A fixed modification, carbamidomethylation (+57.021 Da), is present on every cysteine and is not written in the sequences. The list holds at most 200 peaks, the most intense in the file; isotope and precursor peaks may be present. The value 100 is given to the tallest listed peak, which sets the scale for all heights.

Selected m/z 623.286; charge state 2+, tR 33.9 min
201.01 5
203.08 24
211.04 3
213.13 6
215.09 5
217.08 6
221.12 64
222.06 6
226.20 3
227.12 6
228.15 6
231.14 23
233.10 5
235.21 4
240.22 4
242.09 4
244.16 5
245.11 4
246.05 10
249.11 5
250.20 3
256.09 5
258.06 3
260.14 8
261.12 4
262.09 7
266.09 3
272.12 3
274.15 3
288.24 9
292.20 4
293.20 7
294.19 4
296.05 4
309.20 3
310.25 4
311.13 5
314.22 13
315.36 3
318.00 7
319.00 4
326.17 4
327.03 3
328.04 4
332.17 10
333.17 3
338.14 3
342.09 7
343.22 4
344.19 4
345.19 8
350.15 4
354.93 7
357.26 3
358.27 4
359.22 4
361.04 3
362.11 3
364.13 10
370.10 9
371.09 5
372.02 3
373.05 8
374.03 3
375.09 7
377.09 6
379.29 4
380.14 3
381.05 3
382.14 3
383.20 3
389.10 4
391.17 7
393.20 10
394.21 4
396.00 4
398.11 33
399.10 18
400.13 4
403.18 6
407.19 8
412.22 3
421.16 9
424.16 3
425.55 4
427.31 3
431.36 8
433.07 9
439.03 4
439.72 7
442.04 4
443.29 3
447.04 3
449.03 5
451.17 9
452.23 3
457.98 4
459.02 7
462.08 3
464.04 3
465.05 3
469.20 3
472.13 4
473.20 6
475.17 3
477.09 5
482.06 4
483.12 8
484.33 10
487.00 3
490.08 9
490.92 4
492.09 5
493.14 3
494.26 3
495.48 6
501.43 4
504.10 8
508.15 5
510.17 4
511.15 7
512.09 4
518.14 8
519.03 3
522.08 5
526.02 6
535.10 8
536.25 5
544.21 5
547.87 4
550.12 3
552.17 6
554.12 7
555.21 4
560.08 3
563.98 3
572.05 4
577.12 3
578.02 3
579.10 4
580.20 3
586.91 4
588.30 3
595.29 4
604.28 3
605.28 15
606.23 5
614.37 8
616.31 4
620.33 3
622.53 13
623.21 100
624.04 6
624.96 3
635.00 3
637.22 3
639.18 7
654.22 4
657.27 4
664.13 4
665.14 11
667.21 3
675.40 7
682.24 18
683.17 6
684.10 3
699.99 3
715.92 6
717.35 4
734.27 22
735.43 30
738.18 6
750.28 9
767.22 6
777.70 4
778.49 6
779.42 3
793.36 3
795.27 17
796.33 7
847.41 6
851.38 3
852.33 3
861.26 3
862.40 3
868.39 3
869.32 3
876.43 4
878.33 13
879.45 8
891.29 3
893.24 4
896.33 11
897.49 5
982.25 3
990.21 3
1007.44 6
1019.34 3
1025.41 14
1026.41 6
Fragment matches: 221.12: y(2) | 451.17: y(4) | 421.16: b(3) | 535.10: b(4) | 682.24: b(5) | 795.27: b(6) | 398.11: b(6)^2 | 896.33: b(7) | 1025.41: b(8) | 203.08: y(2)-H2O | 403.18: b(3)-H2O | 518.14: b(4)-NH3 | 665.14: b(5)-NH3 | 878.33: b(7)-H2O | 1007.44: b(8)-H2O | 393.20: a(3) | 614.37: precursor-H2O^2 | 452.23: y(4)+i | 519.03: b(4)-NH3+i | 683.17: b(5)+i | 796.33: b(6)+i | 879.45: b(7)-H2O+i | 897.49: b(7)+i | 1026.41: b(8)+i
Sequences that fit:
1. KYENFLTESD (prob. 0.99)
Molecular formula: C55H80N12O21
Matched intensity: 23%
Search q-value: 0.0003
Species: Bacillus subtilis
Precursor neutral mass: 1244.557 Da

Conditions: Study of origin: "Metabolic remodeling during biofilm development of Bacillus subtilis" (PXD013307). Taxonomy: Bacillus subtilis subsp. subtilis NCIB 3610 = ATCC 6051 = DSM 10. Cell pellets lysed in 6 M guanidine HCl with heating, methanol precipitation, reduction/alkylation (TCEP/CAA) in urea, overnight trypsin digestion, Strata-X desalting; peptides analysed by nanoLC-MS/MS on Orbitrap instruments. Sample conditions: strain: NCIB 3610; material: pellicle biofilm cells; time: 28 h. Protein digestion was performed with trypsin. Peptides were fragmented with HCD. The fragment scans are low resolution (about ±0.5 m/z).